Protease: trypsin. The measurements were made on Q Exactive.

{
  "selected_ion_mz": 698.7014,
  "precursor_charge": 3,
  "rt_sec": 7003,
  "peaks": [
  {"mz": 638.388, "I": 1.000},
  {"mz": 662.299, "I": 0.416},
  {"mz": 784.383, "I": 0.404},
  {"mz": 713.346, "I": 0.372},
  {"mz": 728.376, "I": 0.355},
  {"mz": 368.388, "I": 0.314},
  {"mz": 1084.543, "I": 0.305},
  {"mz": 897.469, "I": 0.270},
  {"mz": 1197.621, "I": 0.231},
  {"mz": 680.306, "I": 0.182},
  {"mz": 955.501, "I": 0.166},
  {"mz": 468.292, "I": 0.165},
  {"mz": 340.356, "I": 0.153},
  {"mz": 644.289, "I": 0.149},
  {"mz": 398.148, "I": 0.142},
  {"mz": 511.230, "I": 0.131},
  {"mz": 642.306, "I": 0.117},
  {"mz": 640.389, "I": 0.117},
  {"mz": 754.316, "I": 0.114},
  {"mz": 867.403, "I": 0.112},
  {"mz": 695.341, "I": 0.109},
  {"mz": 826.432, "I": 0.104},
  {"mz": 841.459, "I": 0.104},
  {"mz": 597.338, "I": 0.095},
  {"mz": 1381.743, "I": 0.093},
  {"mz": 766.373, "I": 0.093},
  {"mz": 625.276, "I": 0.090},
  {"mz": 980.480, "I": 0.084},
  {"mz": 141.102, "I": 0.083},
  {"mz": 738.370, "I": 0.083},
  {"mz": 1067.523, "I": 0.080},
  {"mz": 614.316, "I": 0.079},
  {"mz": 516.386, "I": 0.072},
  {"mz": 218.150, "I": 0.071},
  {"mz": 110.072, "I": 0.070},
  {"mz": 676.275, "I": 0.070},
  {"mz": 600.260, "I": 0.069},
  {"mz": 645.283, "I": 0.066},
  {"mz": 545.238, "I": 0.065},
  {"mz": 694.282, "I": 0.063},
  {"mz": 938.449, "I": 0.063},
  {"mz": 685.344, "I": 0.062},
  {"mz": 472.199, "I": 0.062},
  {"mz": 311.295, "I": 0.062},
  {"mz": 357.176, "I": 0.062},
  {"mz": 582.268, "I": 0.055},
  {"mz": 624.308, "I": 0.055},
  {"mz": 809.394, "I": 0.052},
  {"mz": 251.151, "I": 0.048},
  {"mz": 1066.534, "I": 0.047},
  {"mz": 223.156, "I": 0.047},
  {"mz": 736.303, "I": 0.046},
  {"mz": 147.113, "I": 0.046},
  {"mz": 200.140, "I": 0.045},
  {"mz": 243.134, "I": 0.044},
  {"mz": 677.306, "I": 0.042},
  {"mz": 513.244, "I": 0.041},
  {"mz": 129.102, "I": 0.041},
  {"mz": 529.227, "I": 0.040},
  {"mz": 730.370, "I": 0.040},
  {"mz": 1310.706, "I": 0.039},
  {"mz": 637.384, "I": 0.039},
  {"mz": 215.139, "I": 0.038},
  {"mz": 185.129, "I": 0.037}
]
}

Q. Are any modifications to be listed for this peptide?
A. None to report.

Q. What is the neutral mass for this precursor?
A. With 1.00728 as the proton mass, (m/z − 1.00728) × 3 = 2093.082 Da.

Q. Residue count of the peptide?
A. 20 amino acid residues.

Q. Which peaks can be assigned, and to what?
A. y1 147.113, y2 218.150, y4 468.292, y5 597.338, y6 728.376, y7 841.459, y8 955.501, y9 1084.543, y10 1197.621, y11 1310.706, y12 1381.743, b7 600.260, b8 713.346, b9 784.383, b10 897.469, y1-18 129.102, y2-18 200.140, y9-18 1066.534, y9-17 1067.523, b8-18 695.341, b9-18 766.373, a2 141.102, IA internal 185.129, IE-28 internal 215.139, HI-28 internal 223.156, IE internal 243.134, HI internal 251.151, IEN internal 357.176, MEH internal 398.148, IMEH internal 511.230, PGSTEG internal 529.227, immonium H 110.072

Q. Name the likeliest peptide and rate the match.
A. APGSTEGIAIIENIMEHIAK
How sure: confident